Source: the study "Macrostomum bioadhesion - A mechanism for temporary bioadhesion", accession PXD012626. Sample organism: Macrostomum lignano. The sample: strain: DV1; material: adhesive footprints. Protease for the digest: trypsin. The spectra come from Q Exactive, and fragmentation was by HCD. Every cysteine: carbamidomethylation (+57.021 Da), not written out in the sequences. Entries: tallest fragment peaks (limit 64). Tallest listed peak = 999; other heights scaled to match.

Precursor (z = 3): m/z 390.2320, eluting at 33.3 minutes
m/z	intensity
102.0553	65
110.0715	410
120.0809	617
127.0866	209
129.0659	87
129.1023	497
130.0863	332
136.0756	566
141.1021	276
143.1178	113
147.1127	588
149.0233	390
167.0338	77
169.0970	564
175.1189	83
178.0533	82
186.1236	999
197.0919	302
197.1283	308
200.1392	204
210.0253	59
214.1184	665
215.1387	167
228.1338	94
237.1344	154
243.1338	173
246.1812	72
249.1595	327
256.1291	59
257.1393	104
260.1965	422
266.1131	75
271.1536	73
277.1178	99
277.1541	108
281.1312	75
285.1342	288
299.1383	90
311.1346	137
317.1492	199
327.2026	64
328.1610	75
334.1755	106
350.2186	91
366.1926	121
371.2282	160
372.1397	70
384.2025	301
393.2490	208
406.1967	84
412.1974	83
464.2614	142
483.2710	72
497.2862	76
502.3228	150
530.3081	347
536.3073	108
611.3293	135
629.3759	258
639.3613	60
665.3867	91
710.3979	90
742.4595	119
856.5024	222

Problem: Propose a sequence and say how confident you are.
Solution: VNVNIVHFVK
Match probability: 0.99

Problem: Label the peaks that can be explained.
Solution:
186.12,a2
214.12,b2
120.08,Imm-F
147.11,y1
129.10,y1-H2O
110.07,Imm-H
530.31,y4
130.09,y1-NH3
197.13,y3²⁺
197.09,b2-NH3
384.20,int(VHF)
285.13,int(HF)
629.38,y5
856.50,y7
393.25,y3
200.14,int(NI-CO)
237.13,int(VH)
464.26,int(NIVH)
742.46,y6
257.14,int(HF-CO)
228.13,int(NI)
350.22,int(IVH)
497.29,int(IVHF)
328.16,int(NVN)
246.18,y2
483.27,int(VHFV)
327.20,int(VNI)

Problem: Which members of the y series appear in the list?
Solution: y1, y2, y3, y4, y5, y6 and y7.